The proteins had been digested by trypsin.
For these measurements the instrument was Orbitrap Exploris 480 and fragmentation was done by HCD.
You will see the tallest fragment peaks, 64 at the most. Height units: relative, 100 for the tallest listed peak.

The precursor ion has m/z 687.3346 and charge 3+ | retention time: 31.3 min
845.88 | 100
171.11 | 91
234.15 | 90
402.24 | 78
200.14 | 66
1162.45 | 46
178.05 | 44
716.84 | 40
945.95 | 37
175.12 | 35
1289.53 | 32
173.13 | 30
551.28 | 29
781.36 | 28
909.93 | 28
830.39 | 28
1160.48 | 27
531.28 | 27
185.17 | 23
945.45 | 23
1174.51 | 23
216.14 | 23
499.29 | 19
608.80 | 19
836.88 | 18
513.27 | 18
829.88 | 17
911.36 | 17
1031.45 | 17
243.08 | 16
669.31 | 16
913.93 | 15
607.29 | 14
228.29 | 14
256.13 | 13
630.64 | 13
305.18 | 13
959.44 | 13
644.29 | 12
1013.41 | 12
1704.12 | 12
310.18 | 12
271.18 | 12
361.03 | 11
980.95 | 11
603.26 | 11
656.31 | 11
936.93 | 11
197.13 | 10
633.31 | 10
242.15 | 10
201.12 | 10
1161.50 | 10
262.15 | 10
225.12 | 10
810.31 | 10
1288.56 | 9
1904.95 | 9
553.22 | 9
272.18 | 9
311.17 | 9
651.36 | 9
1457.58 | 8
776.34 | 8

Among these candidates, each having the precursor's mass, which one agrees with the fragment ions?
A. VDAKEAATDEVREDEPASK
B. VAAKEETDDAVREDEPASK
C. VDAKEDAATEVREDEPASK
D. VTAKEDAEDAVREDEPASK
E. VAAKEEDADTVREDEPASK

VAAKEETDDAVREDEPASK (B). Matches among the b and y ions: 7 for A, 18 for B, 7 for C, 11 for D and 15 for E.

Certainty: secure, 99%
Fragment annotation: 171.11 (b2) | 200.14 (AK internal) | 216.14 (y2-H2O) | 234.15 (y2) | 242.15 (b3) | 256.13 (PAS internal) | 271.18 (AAK internal) | 305.18 (y3) | 402.24 (y4) | 499.29 (b5) | 513.27 (y5-H2O) | 531.28 (y5) | 551.28 (y10 2+) | 608.80 (y11 2+) | 630.64 (y17 3+) | 716.84 (y13 2+) | 781.36 (y14 2+) | 829.88 (b15 2+) | 830.39 (b15 2+ iso1) | 836.88 (y15-H2O 2+) | 845.88 (y15 2+) | 909.93 (y16 2+) | 913.93 (b17 2+) | 936.93 (y17-NH3 2+) | 945.45 (y17 2+) | 945.95 (y17 2+ iso1) | 959.44 (b9) | 980.95 (y18 2+)